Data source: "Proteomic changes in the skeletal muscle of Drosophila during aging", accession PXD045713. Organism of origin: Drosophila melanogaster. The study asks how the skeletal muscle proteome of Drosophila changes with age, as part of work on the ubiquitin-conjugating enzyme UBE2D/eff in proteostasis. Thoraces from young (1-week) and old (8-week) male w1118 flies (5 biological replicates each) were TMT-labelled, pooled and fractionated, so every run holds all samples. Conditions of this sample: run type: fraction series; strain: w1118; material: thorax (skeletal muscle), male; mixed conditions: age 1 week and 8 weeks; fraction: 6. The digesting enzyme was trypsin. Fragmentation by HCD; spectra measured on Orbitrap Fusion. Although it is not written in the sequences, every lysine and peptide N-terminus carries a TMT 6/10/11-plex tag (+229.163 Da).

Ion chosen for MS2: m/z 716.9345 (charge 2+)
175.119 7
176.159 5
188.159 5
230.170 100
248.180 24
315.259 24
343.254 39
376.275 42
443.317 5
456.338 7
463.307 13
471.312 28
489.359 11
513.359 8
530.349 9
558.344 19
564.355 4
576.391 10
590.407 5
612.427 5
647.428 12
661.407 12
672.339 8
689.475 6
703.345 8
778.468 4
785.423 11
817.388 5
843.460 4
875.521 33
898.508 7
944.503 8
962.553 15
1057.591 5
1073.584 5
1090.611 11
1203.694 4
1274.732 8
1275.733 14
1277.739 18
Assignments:
y1: 376.28
y2: 489.36
y3: 590.41
y4: 647.43
y5: 778.47
y6: 875.52
y7: 962.55
y8: 1090.61
b1: 343.25
b2: 471.31
b3: 558.34
b6: 843.46
b7: 944.50
b8: 1057.59
y8-NH3: 1073.58
a1: 315.26
a2: 443.32
a3: 530.35
whole tag: 230.17
Top candidate: IQSPMGTIK
Estimated confidence: 0.99
Modified residues: only the fixed ones
Molecular formula: C58[13C]8H115N13[15N]2O17S
Calculated mass: 1431.8525 Da
Error: +1.3 ppm
Matched intensity: 66%
Bond coverage: 8 of 8
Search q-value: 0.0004
Order not fixed by the main ion series: none